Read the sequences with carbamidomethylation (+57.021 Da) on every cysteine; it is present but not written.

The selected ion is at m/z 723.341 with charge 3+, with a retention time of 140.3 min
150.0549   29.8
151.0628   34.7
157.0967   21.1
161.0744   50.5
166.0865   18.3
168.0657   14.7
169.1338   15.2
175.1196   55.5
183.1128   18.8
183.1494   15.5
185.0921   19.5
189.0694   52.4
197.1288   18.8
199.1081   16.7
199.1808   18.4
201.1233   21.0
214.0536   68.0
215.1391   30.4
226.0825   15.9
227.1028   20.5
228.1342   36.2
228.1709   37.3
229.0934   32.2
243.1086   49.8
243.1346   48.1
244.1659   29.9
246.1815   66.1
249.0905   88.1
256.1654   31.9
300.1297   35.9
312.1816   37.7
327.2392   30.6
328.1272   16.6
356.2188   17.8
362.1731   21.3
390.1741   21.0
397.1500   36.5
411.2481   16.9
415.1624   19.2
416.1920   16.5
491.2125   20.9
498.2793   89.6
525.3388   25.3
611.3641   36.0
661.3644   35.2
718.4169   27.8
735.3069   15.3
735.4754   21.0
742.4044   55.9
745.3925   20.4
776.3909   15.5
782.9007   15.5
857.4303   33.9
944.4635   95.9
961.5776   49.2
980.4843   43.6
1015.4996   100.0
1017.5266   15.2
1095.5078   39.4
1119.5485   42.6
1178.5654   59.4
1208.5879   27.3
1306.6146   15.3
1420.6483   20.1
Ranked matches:
  GMLNNAFNQYASDMISVHR | 0.99
Molecular formula: C92H142N28O29S2
Share of listed intensity explained: 34%
Backbone bonds with an ion: 12 of 18
Source protein: Polypeptide N-acetylgalactosaminyltransferase 5 (gly-5, Q95ZJ1)
Fragment annotation: {"175.1196": "y1", "312.1816": "y2", "411.2481": "y3", "498.2793": "y4", "611.3641": "y5", "742.4044": "y6", "857.4303": "y7", "944.4635": "y8", "1015.4996": "y9", "1178.5654": "y10", "1306.6146": "y11", "189.0694": "b2", "161.0744": "a2", "300.1297": "int(NNA)"}

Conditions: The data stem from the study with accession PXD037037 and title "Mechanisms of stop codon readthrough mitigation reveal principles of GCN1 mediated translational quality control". Species listed for the study: Caenorhabditis elegans and Homo sapiens. Proteolytic enzyme: trypsin. Instrument: Q Exactive HF, HCD.